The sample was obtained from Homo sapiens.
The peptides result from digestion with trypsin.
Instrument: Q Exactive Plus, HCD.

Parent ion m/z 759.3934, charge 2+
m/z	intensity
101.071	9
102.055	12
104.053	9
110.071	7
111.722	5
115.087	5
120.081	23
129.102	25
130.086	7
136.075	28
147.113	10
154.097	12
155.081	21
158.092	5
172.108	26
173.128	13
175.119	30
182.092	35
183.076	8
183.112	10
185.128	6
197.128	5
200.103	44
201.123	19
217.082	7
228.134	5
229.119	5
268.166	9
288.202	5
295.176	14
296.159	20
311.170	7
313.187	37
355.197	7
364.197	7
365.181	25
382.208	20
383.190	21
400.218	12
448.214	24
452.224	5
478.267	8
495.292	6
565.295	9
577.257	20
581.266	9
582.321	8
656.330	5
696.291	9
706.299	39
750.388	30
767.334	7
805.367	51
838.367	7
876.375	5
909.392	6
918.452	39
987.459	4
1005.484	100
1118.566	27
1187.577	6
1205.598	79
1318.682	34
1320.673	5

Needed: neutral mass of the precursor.
A neutral mass of 1516.772 Da follows from (m/z − 1.00728) × 2.

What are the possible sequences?
QAISLSLVEEGSER
Confidence in the match: 99%

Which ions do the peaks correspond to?
1005.484 -> y9, 1205.598 -> y11, 805.367 -> y7, 200.103 -> b2, 706.299 -> y6, 918.452 -> y8, 313.187 -> b3, 182.092 -> b2-18, 1318.682 -> y12, 750.388 -> precursor-18^2+, 175.119 -> y1, 1118.566 -> y10, 172.108 -> a2, 448.214 -> y4, 383.190 -> b4-17, 577.257 -> y5, 382.208 -> b4-18, 296.159 -> b3-17, 201.123 -> int(IS), 295.176 -> b3-18, 173.128 -> int(IS-28), 102.055 -> imm E, 400.218 -> b4, 183.112 -> int(IS-18), 101.071 -> a1, 183.076 -> b2-17, 582.321 -> b6-18, 217.082 -> int(SE), 495.292 -> b5-18, 185.128 -> int(AI), 158.092 -> y1-17, 229.119 -> int(VE)

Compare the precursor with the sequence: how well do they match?
The calculated m/z equals 759.3939; accordingly, the error equals -0.7 ppm.

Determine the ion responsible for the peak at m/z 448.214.
You are looking at y4 at m/z 448.214, which corresponds to the last 4 residues (GSER), charge 1+.

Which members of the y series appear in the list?
y1, y4, y5, y6, y7, y8, y9, y10, y11 and y12.